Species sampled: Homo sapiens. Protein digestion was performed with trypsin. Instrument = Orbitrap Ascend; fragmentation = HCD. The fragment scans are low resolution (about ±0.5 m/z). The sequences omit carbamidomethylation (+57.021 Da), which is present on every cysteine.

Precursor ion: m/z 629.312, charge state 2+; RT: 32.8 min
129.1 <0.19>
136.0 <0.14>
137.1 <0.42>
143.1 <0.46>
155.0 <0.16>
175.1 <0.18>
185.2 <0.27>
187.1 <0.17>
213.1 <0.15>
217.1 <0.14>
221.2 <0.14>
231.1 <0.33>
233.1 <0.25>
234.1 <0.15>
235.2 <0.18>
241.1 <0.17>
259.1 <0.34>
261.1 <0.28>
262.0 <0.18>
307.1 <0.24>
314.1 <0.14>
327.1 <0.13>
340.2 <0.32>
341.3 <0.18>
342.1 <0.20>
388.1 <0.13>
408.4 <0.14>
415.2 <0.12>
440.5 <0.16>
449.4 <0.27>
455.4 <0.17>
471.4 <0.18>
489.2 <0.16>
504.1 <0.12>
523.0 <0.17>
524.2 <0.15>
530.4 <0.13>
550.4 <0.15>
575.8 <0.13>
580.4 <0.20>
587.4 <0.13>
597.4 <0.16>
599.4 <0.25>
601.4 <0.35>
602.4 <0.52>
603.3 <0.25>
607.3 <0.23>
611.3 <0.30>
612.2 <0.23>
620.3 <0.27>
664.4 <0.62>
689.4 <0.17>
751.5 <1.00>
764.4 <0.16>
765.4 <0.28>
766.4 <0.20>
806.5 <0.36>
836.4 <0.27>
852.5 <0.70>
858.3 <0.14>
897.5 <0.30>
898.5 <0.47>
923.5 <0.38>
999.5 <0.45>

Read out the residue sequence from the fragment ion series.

The neutral mass is 1256.609 Da for the 2+ precursor at m/z 629.312.

y ions, from the C-terminus, starting at water plus a proton (19.018):
y? 155.0: +136.0 = a gap (residues unknown)
y? 340.2: +185.2 = possibly A + N, or G + K/Q (order not shown)
y? 550.4: +210.2 = possibly L/I + P (order not shown)
y? 607.3: +56.9 = G
y? 664.4: +57.1 = G
y? 751.5: +87.1 = S
y? 852.5: +101.0 = T
y? 999.5: +147.0 = F
From the last y ion up to MH+: 258.1 = perhaps E + E

Putting the steps together: [258.1 Da]FTSGG[210.2 Da][185.2 Da][136.0 Da]. This is not a full sequence.

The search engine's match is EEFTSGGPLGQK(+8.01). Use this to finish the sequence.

EE accounts for the 258.1 gap (calc. 258.085).
PL accounts for the 210.2 gap (calc. 210.137).
GQ accounts for the 185.2 gap (calc. 185.080).
K(+8.01) accounts for the 136.0 gap (calc. 136.109).
The whole peptide comes to 1256.613 Da, against 1256.609 measured.

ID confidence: 0.99
Matched peaks: y1-H2O (137.1), y1 (155.0), a2 (231.1), b2-H2O (241.1), b2 (259.1), y3 (340.2), b3-H2O (388.1), b4-H2O (489.2), y5 (550.4), y6 (607.3), parent-H2O 2+ (620.3), y7 (664.4), y8 (751.5), y9 (852.5), y10 (999.5)